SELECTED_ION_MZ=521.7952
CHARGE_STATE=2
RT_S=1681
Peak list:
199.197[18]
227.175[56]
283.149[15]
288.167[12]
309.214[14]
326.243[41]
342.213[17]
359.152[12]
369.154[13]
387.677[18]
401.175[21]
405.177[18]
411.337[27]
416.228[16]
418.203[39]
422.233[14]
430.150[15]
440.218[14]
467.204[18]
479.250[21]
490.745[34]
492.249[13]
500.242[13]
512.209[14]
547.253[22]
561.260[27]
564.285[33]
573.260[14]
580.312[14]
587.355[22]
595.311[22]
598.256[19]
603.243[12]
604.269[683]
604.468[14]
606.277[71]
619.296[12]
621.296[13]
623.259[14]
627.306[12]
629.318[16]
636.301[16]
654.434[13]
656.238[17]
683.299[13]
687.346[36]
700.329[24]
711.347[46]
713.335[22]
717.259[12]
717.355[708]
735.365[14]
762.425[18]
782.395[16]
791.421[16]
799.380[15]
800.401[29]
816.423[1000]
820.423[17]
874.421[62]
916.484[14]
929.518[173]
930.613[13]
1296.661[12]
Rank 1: IIVLGENER
Chance of being right: 99%
Other contenders: none
PTMs: none; Elemental formula: C45H79N13O15; Calculated mass: 1041.5819 Da; Precursor error: -5.8 ppm; Share of listed intensity explained: 73%
Fragment matches:
- 227.175: b2
- 326.243: b3
- 401.175: y3-NH3
- 418.203: y3
- 547.253: y4
- 604.269: y5
- 700.329: y6-NH3
- 717.355: y6
- 799.380: y7-NH3
- 816.423: y7
- 929.518: y8

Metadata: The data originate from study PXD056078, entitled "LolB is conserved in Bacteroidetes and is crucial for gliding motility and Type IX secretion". The material is from Flavobacterium johnsoniae. Enzyme: trypsin. Instrument = timsTOF Pro.